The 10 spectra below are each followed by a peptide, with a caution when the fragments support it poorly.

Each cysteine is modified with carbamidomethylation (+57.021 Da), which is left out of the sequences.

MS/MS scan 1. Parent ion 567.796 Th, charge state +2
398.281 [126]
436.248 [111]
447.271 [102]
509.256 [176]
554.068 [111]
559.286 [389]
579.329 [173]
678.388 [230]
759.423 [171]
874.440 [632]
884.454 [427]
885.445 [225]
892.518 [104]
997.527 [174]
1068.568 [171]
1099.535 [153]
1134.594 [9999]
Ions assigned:
| m/z | ion |
|---|---|
| 884.454 | y6 |
| 997.527 | y7 |
| 759.423 | b5 |
| 874.440 | b6 |
| 447.271 | b3-18 |
| 559.286 | parent-17^2+ |
| 1134.594 | parent |
Call: HIK[hydroxyisobutyryl]FFDNK (uncertain, 40%)

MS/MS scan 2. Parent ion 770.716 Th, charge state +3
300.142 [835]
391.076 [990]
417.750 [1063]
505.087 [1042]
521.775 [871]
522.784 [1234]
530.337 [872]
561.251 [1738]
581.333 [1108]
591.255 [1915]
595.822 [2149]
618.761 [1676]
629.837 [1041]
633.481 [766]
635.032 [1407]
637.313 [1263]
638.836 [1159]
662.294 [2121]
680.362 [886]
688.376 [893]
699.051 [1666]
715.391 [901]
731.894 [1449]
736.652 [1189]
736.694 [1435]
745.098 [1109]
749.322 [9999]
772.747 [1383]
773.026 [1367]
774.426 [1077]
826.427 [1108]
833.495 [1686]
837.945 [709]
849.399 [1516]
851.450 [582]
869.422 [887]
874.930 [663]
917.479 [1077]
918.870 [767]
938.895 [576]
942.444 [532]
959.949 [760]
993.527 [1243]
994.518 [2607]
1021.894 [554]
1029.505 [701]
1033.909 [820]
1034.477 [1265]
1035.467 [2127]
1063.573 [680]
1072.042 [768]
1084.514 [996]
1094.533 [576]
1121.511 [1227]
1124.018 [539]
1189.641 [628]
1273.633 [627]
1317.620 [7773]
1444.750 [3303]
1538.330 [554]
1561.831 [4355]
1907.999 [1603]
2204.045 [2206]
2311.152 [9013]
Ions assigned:
| m/z | ion |
|---|---|
| 591.255 | y4 |
| 662.294 | y5 |
| 749.322 | y6 |
| 1034.477 | y8 |
| 1121.511 | y9 |
| 561.251 | y9^2+ |
| 1317.620 | y11 |
| 833.495 | b6 |
| 993.527 | b7 |
| 1189.641 | b9 |
| 638.836 | b10^2+ |
| 731.894 | b11^2+ |
| 1561.831 | b12 |
| 629.837 | b10-18^2+ |
| 1444.750 | b11-18 |
| 851.450 | b14-18^2+ |
Call: RVYK[hydroxyisobutyryl]SLCPVSWVSAWDDR (uncertain, 40%)

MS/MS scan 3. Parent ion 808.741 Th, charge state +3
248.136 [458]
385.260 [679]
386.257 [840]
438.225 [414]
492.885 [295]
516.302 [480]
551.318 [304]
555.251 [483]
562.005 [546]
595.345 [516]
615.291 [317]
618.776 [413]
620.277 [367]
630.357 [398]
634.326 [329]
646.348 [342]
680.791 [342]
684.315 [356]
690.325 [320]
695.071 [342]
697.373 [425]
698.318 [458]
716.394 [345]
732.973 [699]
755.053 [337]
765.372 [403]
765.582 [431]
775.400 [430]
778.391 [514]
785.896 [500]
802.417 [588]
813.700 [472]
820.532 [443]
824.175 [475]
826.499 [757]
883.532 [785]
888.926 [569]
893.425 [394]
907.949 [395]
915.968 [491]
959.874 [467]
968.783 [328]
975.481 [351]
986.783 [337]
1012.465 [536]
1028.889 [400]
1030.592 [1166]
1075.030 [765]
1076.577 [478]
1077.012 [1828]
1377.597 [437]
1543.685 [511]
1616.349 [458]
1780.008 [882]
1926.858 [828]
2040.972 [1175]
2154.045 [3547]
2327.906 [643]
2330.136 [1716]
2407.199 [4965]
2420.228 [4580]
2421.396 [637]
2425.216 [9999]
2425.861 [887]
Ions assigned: -
Call: unassigned

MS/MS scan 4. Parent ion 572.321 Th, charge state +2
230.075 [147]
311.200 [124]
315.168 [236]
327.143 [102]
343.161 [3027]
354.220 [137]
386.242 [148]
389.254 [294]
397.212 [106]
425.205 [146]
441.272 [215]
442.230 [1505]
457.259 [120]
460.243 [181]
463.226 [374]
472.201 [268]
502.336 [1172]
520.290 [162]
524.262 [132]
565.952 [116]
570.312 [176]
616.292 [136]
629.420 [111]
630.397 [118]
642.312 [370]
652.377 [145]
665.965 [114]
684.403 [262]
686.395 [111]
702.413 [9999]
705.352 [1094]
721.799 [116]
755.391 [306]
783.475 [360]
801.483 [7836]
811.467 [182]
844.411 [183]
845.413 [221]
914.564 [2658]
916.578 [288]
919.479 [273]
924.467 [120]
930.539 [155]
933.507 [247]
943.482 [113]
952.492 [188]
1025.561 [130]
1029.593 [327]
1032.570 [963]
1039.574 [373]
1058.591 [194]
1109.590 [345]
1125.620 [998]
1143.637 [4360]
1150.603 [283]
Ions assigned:
| m/z | ion |
|---|---|
| 389.254 | y2 |
| 502.336 | y3 |
| 702.413 | y5 |
| 801.483 | y6 |
| 914.564 | y7 |
| 1029.593 | y8 |
| 230.075 | b2 |
| 343.161 | b3 |
| 442.230 | b4 |
| 642.312 | b6 |
| 755.391 | b7 |
| 684.403 | y5-18 |
| 783.475 | y6-18 |
| 425.205 | b4-17 |
| 952.492 | b8-17 |
| 315.168 | a3 |
| 1143.637 | parent |
Call: NDLVEALK[hydroxyisobutyryl]R (probable, 90%)

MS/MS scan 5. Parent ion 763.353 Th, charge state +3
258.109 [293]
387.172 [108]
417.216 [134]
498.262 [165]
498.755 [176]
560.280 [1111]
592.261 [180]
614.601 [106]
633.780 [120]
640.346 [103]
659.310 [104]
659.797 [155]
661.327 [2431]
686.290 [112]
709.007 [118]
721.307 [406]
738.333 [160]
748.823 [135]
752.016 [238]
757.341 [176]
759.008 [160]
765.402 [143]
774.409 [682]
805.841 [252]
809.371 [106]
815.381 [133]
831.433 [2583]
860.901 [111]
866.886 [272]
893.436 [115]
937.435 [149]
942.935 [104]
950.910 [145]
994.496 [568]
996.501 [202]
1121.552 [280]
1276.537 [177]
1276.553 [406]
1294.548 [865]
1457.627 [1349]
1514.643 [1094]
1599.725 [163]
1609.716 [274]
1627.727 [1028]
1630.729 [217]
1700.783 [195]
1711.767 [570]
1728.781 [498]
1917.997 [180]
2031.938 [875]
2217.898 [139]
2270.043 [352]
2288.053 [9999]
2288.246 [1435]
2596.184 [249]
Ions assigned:
| m/z | ion |
|---|---|
| 560.280 | y5 |
| 661.327 | y6 |
| 774.409 | y7 |
| 831.433 | y8 |
| 994.496 | y9 |
| 860.901 | y14^2+ |
| 258.109 | b2 |
| 1294.548 | b9 |
| 1457.627 | b10 |
| 1514.643 | b11 |
| 1627.727 | b12 |
| 1728.781 | b13 |
| 950.910 | b15^2+ |
| 387.172 | b3-18 |
| 1276.537 | b9-18 |
| 748.823 | b11-18^2+ |
| 1609.716 | b12-18 |
| 805.841 | b12-17^2+ |
| 1711.767 | b13-17 |
| 1599.725 | a12 |
| 1700.783 | a13 |
| 757.341 | parent-18^3+ |
| 2288.053 | parent |
Call: EQFYHSCK[hydroxyisobutyryl]QYGITGDNVR (uncertain, 40%)

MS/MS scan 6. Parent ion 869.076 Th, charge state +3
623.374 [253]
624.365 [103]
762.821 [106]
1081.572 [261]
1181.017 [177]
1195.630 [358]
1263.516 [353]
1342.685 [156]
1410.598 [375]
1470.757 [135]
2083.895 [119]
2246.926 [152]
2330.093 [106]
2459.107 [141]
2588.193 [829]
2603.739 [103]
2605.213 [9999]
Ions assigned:
| m/z | ion |
|---|---|
| 623.374 | y5 |
| 1081.572 | y8 |
| 1195.630 | y9 |
| 1342.685 | y10 |
| 1470.757 | y11 |
| 2330.093 | y18 |
| 1263.516 | b10 |
| 1410.598 | b11 |
| 762.821 | b12^2+ |
| 2083.895 | b16 |
| 2246.926 | b17 |
| 2459.107 | b19 |
| 2605.213 | parent |
Call: FQNDRTEDEQFNDEK[hydroxyisobutyryl]TYLVK (outside chance, 35%)

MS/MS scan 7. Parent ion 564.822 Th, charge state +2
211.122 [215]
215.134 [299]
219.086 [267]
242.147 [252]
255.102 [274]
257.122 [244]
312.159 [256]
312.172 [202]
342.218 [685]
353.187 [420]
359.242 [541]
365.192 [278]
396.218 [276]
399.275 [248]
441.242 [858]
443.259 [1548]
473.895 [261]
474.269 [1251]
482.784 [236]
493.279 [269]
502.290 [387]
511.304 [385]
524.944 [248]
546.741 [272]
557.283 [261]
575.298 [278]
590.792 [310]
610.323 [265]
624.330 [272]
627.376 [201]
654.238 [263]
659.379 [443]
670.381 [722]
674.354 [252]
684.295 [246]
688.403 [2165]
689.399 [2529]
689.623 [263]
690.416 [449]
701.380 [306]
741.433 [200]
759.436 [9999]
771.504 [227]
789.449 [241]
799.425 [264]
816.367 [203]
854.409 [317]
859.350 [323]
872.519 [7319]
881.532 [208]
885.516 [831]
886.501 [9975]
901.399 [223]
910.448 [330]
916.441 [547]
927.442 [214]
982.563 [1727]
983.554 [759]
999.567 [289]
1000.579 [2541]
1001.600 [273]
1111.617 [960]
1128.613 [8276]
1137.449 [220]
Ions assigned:
| m/z | ion |
|---|---|
| 359.242 | y3 |
| 474.269 | y4 |
| 688.403 | y5 |
| 759.436 | y6 |
| 872.519 | y7 |
| 1000.579 | y8 |
| 257.122 | b3 |
| 441.242 | b5 |
| 342.218 | y3-17 |
| 670.381 | y5-18 |
| 741.433 | y6-18 |
| 982.563 | y8-18 |
| 983.554 | y8-17 |
| 353.187 | b4-17 |
Call: GAQLAK[hydroxyisobutyryl]DIAR (probable, 90%)

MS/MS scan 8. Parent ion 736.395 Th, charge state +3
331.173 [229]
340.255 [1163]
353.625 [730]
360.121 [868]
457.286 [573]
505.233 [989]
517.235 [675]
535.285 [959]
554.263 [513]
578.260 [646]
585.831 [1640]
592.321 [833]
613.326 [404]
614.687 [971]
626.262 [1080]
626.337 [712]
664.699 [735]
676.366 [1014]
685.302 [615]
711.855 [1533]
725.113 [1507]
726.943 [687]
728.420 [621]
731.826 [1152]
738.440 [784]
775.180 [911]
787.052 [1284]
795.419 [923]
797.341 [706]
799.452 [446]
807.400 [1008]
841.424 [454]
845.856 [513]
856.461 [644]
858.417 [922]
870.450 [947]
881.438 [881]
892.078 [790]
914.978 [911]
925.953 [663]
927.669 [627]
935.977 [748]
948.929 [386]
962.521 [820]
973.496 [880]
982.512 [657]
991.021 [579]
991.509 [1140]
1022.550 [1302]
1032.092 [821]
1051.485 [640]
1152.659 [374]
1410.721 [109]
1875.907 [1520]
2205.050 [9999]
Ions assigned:
| m/z | ion |
|---|---|
| 613.326 | y5 |
| 1022.550 | y9 |
| 676.366 | y11^2+ |
| 991.021 | y16^2+ |
| 340.255 | b3 |
| 856.461 | b7 |
| 1410.721 | b11 |
| 841.424 | b14^2+ |
| 925.953 | y15-17^2+ |
| 982.512 | y16-17^2+ |
Call: LILEQMQK[hydroxyisobutyryl]DPQALSEHLK (outside chance, 35%)

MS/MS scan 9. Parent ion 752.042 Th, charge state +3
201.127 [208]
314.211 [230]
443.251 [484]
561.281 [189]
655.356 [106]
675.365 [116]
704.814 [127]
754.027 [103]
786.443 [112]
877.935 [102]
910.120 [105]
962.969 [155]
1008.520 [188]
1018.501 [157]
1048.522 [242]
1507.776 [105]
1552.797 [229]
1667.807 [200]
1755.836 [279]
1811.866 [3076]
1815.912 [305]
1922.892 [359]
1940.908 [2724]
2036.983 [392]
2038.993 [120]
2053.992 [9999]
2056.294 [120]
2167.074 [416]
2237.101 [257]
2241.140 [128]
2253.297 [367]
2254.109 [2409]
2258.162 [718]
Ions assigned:
| m/z | ion |
|---|---|
| 561.281 | y5 |
| 1048.522 | y8 |
| 1552.797 | y12 |
| 1667.807 | y13 |
| 877.935 | y14^2+ |
| 1811.866 | y15 |
| 1940.908 | y16 |
| 2053.992 | y17 |
| 2167.074 | y18 |
| 201.127 | b2 |
| 314.211 | b3 |
| 443.251 | b4 |
| 1922.892 | y16-18 |
| 2036.983 | y17-17 |
| 1018.501 | y17-18^2+ |
| 2254.109 | parent |
Call: SILEGSDEYLVCK[hydroxyisobutyryl]IHYGGK (probable, 85%)

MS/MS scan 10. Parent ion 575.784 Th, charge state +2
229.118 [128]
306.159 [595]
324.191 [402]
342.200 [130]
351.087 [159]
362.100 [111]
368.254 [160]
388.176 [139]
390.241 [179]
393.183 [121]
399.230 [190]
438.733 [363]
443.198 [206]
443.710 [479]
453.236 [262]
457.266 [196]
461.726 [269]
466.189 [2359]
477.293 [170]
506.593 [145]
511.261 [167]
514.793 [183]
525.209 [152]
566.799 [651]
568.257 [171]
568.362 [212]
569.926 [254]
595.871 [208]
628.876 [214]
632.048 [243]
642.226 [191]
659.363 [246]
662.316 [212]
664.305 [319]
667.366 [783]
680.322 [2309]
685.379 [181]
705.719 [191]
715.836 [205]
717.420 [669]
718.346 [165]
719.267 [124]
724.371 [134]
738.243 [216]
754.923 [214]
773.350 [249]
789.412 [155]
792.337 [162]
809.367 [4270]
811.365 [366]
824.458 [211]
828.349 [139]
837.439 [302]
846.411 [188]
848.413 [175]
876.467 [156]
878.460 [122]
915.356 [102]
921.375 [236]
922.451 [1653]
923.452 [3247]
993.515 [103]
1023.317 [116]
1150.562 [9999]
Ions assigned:
| m/z | ion |
|---|---|
| 306.159 | y2 |
| 466.189 | y3 |
| 680.322 | y4 |
| 809.367 | y5 |
| 922.451 | y6 |
| 461.726 | y6^2+ |
| 511.261 | y7^2+ |
| 229.118 | b2 |
| 342.200 | b3 |
| 685.379 | b5 |
| 792.337 | y5-17 |
| 324.191 | b3-18 |
| 453.236 | b4-18 |
| 667.366 | b5-18 |
| 1150.562 | parent |
| 457.266 | int LEK[hydroxyisobutyryl] |
Call: EVLEK[hydroxyisobutyryl]CMR (probable, 90%)

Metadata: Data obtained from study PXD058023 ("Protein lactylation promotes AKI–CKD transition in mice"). This sample is of Mus musculus origin. Kidney tissue ground in liquid nitrogen and lysed in 8 M urea with deacetylase inhibitors (NAM, TSA). Proteins reduced with DTT, alkylated with iodoacetamide and digested with trypsin. Lactyl-lysine peptides enriched, analysed by LC-MS/MS on a timsTOF Pro. Digestion was done with trypsin. The mass spectrometer used for acquisition was timsTOF Pro. Note that fragments of known charge are reported as if singly charged.